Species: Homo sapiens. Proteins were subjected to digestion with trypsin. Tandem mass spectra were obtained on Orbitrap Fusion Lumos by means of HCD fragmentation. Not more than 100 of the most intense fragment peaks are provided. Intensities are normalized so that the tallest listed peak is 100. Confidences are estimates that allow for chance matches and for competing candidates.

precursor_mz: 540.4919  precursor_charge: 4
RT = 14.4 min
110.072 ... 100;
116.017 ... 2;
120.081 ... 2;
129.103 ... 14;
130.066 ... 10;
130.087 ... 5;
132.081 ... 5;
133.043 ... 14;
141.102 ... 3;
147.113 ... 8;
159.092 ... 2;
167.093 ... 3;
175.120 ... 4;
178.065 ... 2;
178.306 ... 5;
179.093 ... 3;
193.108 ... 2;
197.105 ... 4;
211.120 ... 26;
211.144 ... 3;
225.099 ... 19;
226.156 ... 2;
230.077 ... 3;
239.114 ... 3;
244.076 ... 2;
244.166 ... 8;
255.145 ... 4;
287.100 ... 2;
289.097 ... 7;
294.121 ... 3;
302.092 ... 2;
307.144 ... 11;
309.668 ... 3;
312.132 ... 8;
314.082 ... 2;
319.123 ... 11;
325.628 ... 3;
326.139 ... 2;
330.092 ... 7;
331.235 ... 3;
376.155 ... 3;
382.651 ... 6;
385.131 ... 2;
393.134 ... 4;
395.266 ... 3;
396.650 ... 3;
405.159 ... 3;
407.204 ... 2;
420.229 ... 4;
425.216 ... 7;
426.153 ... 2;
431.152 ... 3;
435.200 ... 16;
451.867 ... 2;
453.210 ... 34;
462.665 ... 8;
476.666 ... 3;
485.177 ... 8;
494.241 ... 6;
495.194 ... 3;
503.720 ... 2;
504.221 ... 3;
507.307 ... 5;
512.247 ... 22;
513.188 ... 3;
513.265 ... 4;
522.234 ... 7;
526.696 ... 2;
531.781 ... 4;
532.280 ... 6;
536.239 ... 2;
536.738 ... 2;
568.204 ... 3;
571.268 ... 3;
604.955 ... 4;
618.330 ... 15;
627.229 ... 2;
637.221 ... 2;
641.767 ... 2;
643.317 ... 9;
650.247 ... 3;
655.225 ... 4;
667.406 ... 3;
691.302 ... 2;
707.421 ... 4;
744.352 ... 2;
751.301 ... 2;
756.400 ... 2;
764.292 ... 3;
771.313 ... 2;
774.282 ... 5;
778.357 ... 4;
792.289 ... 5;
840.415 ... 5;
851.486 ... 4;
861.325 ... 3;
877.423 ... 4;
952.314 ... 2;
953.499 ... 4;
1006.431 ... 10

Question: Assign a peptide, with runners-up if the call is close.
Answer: C(cam)WTHSHC(cam)QK(cam)VC(cam)PTIC(cam)K, 85%

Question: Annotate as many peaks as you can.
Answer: 147.113 y1; 307.144 y2; 420.229 y3; 618.330 y5; 309.668 y5(2+); 778.357 y6; 877.423 y7; 531.781 y8(2+); 744.352 y11(2+); 571.268 y13(3+); 604.955 y14(3+); 405.159 b6(2+); 485.177 b7(2+); 641.767 b9(2+); 691.302 b10(2+); 771.313 b11(2+); 129.103 y1-H2O; 130.087 y1-NH3; 133.043 a1; 319.123 a2; 536.239 precursor-NH3(4+); 385.131 SHC(cam) internal; 426.153 HC(cam)Q internal; 513.188 SHC(cam)Q internal; 110.072 immonium H; 159.092 immonium W

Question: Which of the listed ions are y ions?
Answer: y1, y2, y3, y5, y6, y7, y8, y11, y13 and y14.

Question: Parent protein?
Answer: Insulin receptor (INSR, P06213), residues 209 to 224.